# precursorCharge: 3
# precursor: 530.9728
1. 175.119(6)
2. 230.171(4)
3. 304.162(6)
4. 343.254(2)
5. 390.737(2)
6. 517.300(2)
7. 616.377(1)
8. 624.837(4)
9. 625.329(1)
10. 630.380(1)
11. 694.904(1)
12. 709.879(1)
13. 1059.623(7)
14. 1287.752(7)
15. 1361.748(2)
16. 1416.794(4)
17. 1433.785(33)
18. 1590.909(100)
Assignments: 175.12 [y1+] | 304.16 [y2+] | 624.84 [y8++] | 343.25 [b1+] | 517.30 [b2+] | 616.38 [b3+] | 1287.75 [b7+] | 1416.79 [b8+] | 1590.91 [p+] | 230.17 [cleaved tag]
Suggested sequence: (tmt)-IC(pam)VQGK(tmt)EER
Chance of being right: 99%
Calculated monoisotopic mass: 1589.8965 Da; Precursor error: +0.0 ppm; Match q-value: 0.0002; Source protein: Unconventional myosin-VI (Myo6, Q64331); Protein's organism: Mus musculus

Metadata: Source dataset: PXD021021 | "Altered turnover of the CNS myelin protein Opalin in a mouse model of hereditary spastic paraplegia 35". In terms of species, the sample is from Mus musculus. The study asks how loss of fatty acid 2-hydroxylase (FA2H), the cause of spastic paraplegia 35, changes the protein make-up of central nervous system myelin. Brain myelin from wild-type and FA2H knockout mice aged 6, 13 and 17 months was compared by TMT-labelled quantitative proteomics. Experimental condition: material: brain myelin; mixed conditions: wild type and FA2H knockout at 6, 13 and 17 months. The protease used was trypsin. Source instrument: LTQ Orbitrap Velos. The software merged each recognised isotope cluster into one peak at charge 1.